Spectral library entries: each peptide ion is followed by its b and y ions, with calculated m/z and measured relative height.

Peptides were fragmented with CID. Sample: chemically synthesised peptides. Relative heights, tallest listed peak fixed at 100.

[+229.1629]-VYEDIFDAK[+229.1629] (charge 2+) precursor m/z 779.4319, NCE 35
[1111.5509,100] = b7
[447.3128,82] = y2
[736.3715,62] = b4
[822.4922,38] = y5
[1229.6251,31] = y8
[709.4082,16] = y4
[849.4556,16] = b5
[621.3445,14] = b3
[937.5192,13] = y6
[329.2386,11] = b1
[376.2757,9] = y1
[996.5240,9] = b6
[1066.5618,9] = y7
[562.3398,8] = y3
[1182.5880,8] = b8
[492.3019,7] = b2

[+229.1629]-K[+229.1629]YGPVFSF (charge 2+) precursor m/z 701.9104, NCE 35
[502.3207,100] = b5++
[575.8549,88] = b6++
[619.3709,65] = b7++
[587.4281,16] = b1
[452.7865,13] = b4++
[1003.6341,13] = b5
[807.5129,11] = b3
[750.4915,9] = b2
[1150.7025,5] = b6
[596.3079,4] = y5
[816.3926,4] = y7
[653.3293,3] = y6
[253.1183,2] = y2
[400.1867,2] = y3

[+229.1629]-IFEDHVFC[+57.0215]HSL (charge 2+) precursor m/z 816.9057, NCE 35
[734.3922,100] = b4
[751.3584,75] = b10++
[707.8424,70] = b9++
[970.5195,62] = b6
[1117.5880,59] = b7
[899.4193,58] = y7
[871.4511,36] = b5
[663.2919,32] = y5
[1277.6187,32] = b8
[639.3129,28] = b8++
[762.3604,20] = y6
[356.1928,15] = y3
[516.2235,15] = y4
[619.3653,14] = b3
[343.2543,13] = b1
[485.7634,13] = b6++
[559.2976,13] = b7++
[1290.5571,11] = y10
[436.2292,10] = b5++
[1014.4462,9] = y8
[490.3227,4] = b2
[1143.4888,3] = y9

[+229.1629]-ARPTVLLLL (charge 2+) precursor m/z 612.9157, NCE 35
[547.3684,100] = b8++
[490.8264,72] = b7++
[980.6454,21] = b7
[434.2843,19] = b6++
[867.5613,10] = b6
[245.1860,3] = y2
[754.4773,3] = b5
[377.7423,2] = b5++
[1093.7295,2] = b8

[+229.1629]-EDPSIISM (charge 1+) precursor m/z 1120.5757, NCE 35
[474.2397,100] = b2
[884.4927,72] = b6
[771.4086,57] = b5
[971.5247,30] = b7
[658.3245,16] = b4
[359.2128,7] = b1
[647.3433,3] = y6
[571.2925,2] = b3
[762.3702,1] = y7

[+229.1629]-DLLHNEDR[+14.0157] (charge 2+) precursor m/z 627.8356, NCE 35
[1066.5366,100] = b7
[951.5097,60] = b6
[571.3653,58] = b3
[345.1971,52] = b1
[304.1616,44] = y2
[910.4741,44] = y7
[533.7720,41] = b7++
[684.3060,36] = y5
[708.4242,35] = b4
[189.1346,32] = y1
[458.2812,32] = b2
[476.2585,27] = b6++
[411.7372,21] = b5++
[797.3900,20] = y6
[547.2471,16] = y4
[822.4671,16] = b5
[354.7157,10] = b4++
[342.6566,3] = y5++
[433.2041,3] = y3
[455.7407,3] = y7++
[399.1987,2] = y6++

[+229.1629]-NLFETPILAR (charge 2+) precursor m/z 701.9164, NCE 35
[670.4246,100] = y6
[733.4082,66] = b4
[946.5356,59] = y8
[457.2972,53] = b2
[344.2131,49] = b1
[834.4559,42] = b5
[604.3656,34] = b3
[1044.5928,31] = b7
[799.4672,28] = y7
[1059.6198,28] = y9
[1228.7139,20] = b9
[569.3770,18] = y5
[1157.6768,17] = b8
[931.5087,6] = b6
[246.1561,4] = y2
[359.2401,4] = y3
[472.3242,3] = y4
[473.7715,2] = y8++

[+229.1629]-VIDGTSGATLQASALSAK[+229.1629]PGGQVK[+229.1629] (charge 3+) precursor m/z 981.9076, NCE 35
[1065.6122,100] = b18++
[814.4984,84] = y6
[1194.1865,63] = y21++
[557.3496,40] = b3
[1329.8254,16] = y9
[1251.7001,15] = y22++
[1171.7563,14] = y7
[1242.7935,13] = y8
[1308.2421,13] = y23++
[586.3818,12] = y7++
[1284.7235,12] = b23++
[665.4164,11] = y9++
[836.5115,11] = y13++
[930.5094,11] = b8
[1115.1520,10] = y19++
[376.2757,9] = y1
[721.9584,8] = y10++
[900.5408,8] = y14++
[1144.6411,7] = b10
[1235.1893,7] = b22++
[1442.9095,7] = y10
[329.2386,6] = b1
[802.4508,6] = b6
[442.3227,5] = b2
[715.4188,5] = b5
[800.9930,5] = y12++
[1031.5570,5] = b9
[1071.6360,5] = y18++
[1272.6997,5] = b11
[475.3441,4] = y2
[717.4457,4] = y5
[757.4769,4] = y11++
[859.4723,4] = b7
[957.0828,4] = y15++
[1343.7368,4] = b12
[1614.8900,4] = b15
[614.3711,3] = b4
[660.4242,3] = y4
[1007.6067,3] = y16++
[1171.1600,3] = b21++
[1513.9467,3] = y11
[1043.1252,2] = y17++
[1142.6493,2] = b20++
[1165.6758,2] = y20++
[1501.8059,2] = b14
[1600.9786,2] = y12
[1672.0157,2] = y13
[1701.9220,2] = b16
[1772.9591,2] = b17
[1800.0743,2] = y14
[603.4027,1] = y3
[621.9003,1] = y8++
[1430.7688,1] = b13

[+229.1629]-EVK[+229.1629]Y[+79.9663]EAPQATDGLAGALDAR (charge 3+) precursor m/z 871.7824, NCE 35
[843.4683,100] = y9
[1184.5956,83] = b18++
[629.8229,78] = y13++
[742.3835,57] = b8++
[828.4260,43] = b10++
[885.9394,36] = b11++
[1006.5107,34] = b14++
[594.3093,32] = b5++
[1059.5430,29] = y11
[1355.7013,29] = b7
[1258.6385,28] = y13
[778.3892,26] = y16++
[678.3493,25] = y14++
[815.5391,25] = b3
[673.3628,24] = y7
[777.9021,23] = b9++
[958.4952,22] = y10
[602.3256,21] = y6
[786.4468,21] = y8
[970.9922,21] = b13++
[1130.5801,20] = y12
[1187.6113,17] = b5
[1220.1141,17] = b19++
[1070.5400,16] = b16++
[914.4501,15] = b12++
[1128.0671,15] = y19++
[1035.0215,13] = b15++
[1078.5330,12] = y18++
[474.2671,11] = y4
[529.7880,11] = b4++
[545.3042,11] = y5
[713.8679,10] = y15++
[1426.7285,10] = y15
[359.2128,9] = b1
[1127.0820,9] = b17++
[1058.5687,8] = b4
[458.2812,7] = b2
[246.1561,6] = y2
[530.2751,5] = y11++
[301.6665,4] = y6++
[408.2732,4] = b3++
[361.1830,3] = y3
[479.7513,3] = y10++
[565.7936,3] = y12++
[422.2378,2] = y9++
[1483.7598,2] = b8
[273.1557,1] = y5++
[1554.7969,1] = b9
[1555.7711,1] = y16
[1798.8008,1] = y17

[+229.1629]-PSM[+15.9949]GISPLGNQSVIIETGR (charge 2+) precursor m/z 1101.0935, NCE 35
[1383.7590,100] = y13
[1470.7911,100] = y14
[731.3959,33] = b5
[818.4280,33] = b6
[874.4993,33] = y8
[1028.5648,33] = b8
[1173.6222,33] = y11

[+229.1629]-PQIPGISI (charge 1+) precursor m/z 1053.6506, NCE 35
[568.3656,100] = b3
[455.2816,52] = b2
[835.5239,48] = b6
[922.5559,20] = b7
[722.4398,13] = b5
[486.2922,4] = y5
[665.4184,2] = b4
[599.3763,1] = y6